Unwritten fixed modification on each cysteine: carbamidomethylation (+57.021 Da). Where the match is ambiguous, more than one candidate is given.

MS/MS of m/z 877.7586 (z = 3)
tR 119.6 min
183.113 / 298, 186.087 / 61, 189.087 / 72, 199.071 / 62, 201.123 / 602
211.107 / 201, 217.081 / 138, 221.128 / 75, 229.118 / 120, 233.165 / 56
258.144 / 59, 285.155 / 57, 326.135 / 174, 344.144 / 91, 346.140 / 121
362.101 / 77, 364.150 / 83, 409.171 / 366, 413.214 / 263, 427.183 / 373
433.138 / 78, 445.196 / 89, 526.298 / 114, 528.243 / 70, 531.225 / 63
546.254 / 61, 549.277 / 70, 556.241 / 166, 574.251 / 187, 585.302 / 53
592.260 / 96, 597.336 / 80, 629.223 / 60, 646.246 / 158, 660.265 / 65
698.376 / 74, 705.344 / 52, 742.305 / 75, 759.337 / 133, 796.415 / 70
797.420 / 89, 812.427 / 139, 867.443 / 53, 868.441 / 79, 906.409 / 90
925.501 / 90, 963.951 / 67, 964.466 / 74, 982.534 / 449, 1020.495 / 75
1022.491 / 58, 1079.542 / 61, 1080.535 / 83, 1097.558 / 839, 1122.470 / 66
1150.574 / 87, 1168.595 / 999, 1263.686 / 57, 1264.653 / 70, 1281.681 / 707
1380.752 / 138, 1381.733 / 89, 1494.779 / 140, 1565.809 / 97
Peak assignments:
413.21,y3
526.30,y4
597.34,y5
698.38,y6
812.43,y7
925.50,y8
982.53,y9
1097.56,y10
549.28,y10 2+
1168.60,y11
1281.68,y12
1380.75,y13
1494.78,y14
1565.81,y15
963.95,y18 2+
1020.50,y19 2+
229.12,b2
344.14,b3
445.20,b4
592.26,b5
705.34,b6
258.14,y2-H2O
1079.54,y10-H2O
1080.54,y10-NH3
1150.57,y11-H2O
1263.69,y12-H2O
1264.65,y12-NH3
211.11,b2-H2O
326.14,b3-H2O
427.18,b4-H2O
574.25,b5-H2O
201.12,a2
186.09,int(AN)
189.09,int(DT-CO)
199.07,int(DT-H2O)
217.08,int(DT)
285.16,int(ANV)
346.14,int(DTF-H2O)
362.10,int(DDM)
364.15,int(DTF)
433.14,int(DDMA)
Best match: EVDTFIDDMANVLAN(+0.98)GLNTALHEK (secure, 99%)
PTMs: deamidation on N15
Elemental formula: C113H179N29O41S
Monoisotopic mass: 2630.2534 Da
Precursor error: +0.2 ppm
Bonds covered: 18 of 23
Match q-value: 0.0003
Protein match: Germination protease (gpr, A0ABM5LZ34)
Observed mass: 2630.254 Da

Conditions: The sample material stems from Bacillus atrophaeus ATCC 9372. Sample details: strain: ATCC 9372; material: spores; extract: SDS-PAGE single band, trypsin digest. Digest: trypsin. For these measurements the instrument was Q Exactive HF.